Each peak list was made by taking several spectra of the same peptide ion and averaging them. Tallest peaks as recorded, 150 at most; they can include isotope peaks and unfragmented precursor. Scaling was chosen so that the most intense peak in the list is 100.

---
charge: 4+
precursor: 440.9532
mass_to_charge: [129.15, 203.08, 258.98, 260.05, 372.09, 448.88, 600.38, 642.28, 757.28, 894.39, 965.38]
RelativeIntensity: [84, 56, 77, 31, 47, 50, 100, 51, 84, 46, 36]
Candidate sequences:
1. ATEM[+15.9949]LAYAHDTQHEK, probable
PTMs: oxidation on M4; Calculated mass: 1759.7835 Da
Interpreted peaks: 129.15 [y1-H2O]; 600.38 [y10++]; 642.28 [y5]; 757.28 [y6]; 894.39 [y7]; 965.38 [y8]

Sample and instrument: The material is from Zea mays. Peptide fragmentation: HCD. Low-resolution MS/MS; allow 0.5 m/z on fragment masses.